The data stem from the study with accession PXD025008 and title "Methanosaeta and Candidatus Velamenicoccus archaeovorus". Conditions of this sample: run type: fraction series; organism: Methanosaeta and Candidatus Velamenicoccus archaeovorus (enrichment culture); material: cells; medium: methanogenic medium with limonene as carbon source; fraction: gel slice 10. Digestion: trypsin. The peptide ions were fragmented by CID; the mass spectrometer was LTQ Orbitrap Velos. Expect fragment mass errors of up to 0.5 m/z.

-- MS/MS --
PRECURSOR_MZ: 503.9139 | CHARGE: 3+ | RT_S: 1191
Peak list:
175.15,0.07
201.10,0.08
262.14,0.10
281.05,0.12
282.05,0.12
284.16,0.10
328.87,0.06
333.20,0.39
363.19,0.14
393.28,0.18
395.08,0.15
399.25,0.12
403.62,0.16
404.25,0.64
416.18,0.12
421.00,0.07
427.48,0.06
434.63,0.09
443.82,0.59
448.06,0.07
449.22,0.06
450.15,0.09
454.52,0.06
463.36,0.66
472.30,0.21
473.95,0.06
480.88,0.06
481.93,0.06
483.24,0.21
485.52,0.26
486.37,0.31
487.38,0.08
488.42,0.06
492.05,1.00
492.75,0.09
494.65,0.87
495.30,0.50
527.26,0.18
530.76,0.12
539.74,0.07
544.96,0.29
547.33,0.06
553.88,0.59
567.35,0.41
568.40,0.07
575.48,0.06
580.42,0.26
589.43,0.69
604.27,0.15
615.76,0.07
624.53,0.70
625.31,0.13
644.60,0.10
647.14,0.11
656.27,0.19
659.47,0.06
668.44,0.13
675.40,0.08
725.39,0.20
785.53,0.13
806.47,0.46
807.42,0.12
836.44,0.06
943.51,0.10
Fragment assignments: 175.15: y1+ +R | 262.14: y2+ +S | 333.20: y3+ +A | 404.25: y4+ +A | 567.35: y5+ +Y | 284.16: y5++ | 725.39: y7+ +TG | 363.19: y7++ | 492.05: y9++ +EE | 399.25: b3+ +REI | 527.26: b4+ +Q | 656.27: b5+ +E | 328.87: b5++ | 785.53: b6+ +E | 393.28: b6++ | 443.82: b7++ +T | 943.51: b8+ +G | 472.30: b8++ | 553.88: b9++ +Y | 589.43: b10++ +A | 836.44: y8-H2O+ | 483.24: y9-H2O++ | 547.33: y10-H2O++ | 463.36: b8-H2O++ | 544.96: b9-H2O++ | 580.42: b10-H2O++ | 659.47: b12-H2O++ | 624.53: y6+ or b11++ | 668.44: b12++ or y12-H2O++ | 568.40: y5+ iso1
Leading candidate: REIQEETGYAASR (99%)
Mods: none
Mass error: -1.4 ppm
Intensity explained: 63%
Observed mass: 1508.720 Da
Stretches of unproven order: R1-I3